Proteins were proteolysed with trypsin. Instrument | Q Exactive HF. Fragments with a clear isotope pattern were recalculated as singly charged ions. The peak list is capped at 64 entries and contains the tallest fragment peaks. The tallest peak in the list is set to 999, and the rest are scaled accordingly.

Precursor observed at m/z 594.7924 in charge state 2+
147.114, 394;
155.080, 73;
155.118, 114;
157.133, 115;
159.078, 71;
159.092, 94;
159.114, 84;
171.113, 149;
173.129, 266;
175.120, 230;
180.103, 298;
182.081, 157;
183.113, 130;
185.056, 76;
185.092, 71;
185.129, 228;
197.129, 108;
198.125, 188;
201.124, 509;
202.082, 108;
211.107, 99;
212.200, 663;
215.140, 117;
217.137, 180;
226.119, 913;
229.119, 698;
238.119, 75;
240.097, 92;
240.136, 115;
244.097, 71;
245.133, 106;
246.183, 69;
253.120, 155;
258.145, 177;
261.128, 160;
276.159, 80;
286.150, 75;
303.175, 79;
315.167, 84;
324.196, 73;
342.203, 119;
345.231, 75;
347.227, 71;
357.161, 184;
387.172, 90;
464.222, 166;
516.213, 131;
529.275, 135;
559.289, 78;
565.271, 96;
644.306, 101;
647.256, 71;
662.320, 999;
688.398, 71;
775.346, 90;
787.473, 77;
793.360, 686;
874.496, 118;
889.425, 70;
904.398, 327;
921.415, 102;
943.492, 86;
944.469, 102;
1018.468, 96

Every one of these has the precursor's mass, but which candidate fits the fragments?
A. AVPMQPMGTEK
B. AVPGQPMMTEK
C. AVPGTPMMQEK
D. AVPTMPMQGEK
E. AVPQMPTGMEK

Answer: E, AVPQMPTGMEK.

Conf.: very high
Explained peaks:
- y1, 147.11
- b2, 171.11
- y2-H2O, 258.15
- y2, 276.16
- internal PQM, 357.16
- internal MPTG, 387.17
- y4, 464.22
- internal PTGME, 516.21
- y5, 565.27
- y6-H2O, 644.31
- y6, 662.32
- y7-H2O, 775.35
- y7, 793.36
- y8-NH3, 904.40
- y8, 921.42
- y9, 1018.47